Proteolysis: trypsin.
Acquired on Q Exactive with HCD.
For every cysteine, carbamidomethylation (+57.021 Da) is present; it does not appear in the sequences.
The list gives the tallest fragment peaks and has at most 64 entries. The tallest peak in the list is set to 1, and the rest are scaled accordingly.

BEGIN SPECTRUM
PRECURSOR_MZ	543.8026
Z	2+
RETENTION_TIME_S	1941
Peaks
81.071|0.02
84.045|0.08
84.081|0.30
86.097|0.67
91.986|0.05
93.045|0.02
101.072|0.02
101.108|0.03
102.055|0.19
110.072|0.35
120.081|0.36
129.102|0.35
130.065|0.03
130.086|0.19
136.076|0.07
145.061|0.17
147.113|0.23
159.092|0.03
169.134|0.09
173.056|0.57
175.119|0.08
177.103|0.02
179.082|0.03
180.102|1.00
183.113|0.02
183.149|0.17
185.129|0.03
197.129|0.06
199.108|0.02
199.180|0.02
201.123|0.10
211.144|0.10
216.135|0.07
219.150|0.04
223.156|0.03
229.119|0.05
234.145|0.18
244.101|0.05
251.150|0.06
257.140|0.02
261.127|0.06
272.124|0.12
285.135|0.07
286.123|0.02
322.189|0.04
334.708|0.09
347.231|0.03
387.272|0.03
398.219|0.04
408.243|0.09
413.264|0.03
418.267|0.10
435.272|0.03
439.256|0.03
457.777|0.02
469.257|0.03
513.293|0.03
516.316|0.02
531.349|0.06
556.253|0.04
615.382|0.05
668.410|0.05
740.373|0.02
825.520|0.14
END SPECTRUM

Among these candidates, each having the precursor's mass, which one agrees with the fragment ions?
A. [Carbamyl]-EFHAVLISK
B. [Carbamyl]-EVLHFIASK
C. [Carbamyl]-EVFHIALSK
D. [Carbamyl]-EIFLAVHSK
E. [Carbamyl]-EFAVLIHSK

C, that is, [Carbamyl]-EVFHIALSK. Matched b and y ions stand at 6 for A, 7 for B, 13 for C, 4 for D and 4 for E.

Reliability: 90%
Ions assigned: immonium E-H2O 84.045, immonium K-NH3 84.081, immonium L/I 86.097, immonium K 101.108, immonium E 102.055, immonium H 110.072, immonium F 120.081, y(1)-H2O 129.102, y(1)-NH3 130.086, a(1) 145.061, y(1) 147.113, b(1) 173.056, int(IA) 185.129, y(4)-NH3++ 201.123, y(2)-H2O 216.135, int(HI-CO) 223.156, y(2) 234.145, int(HI) 251.150, int(FH-CO) 257.140, b(2) 272.124, int(FH) 285.135, int(HIA) 322.189, y(6)++ 334.708, y(3) 347.231, int(FHI) 398.219, y(7)++ 408.243, y(4) 418.267, int(HIAL) 435.272, y(8)++ 457.777, int(FHIA) 469.257, y(5) 531.349, b(4) 556.253, y(6) 668.410, b(6) 740.373